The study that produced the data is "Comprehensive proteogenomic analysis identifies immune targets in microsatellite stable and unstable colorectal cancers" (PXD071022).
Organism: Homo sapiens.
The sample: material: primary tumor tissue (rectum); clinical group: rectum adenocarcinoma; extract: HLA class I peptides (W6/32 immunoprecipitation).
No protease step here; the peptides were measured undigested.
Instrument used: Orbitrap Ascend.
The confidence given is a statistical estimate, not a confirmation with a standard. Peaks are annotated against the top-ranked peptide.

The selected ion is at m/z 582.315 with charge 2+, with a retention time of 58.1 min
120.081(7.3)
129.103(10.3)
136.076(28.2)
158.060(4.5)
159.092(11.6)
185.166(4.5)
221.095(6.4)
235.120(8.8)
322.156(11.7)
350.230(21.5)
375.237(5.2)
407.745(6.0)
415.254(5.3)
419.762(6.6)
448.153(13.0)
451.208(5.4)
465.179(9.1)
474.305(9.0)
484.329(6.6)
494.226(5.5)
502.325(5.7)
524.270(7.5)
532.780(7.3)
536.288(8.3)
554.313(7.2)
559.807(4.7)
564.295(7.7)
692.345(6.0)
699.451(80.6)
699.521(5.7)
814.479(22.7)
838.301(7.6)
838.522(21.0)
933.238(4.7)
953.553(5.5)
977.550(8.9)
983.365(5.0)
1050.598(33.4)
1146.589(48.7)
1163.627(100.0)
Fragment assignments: 375.237 is y3 +TRV, 474.305 is y4 +V, 699.451 is y6 +PK, 350.230 is y6²⁺, 814.479 is y7 +D, 407.745 is y7²⁺, 977.550 is y8 +Y, 465.179 is b3 +WYD, 322.156 is a2, 1163.627 is prec, 136.076 is Imm-Y, 159.092 is Imm-W
Potential peptides: {"WYDPKVTRV": 0.99}
Formula: C55H82N14O14
Monoisotopic mass: 1162.6135 Da
Share of listed intensity explained: 54%
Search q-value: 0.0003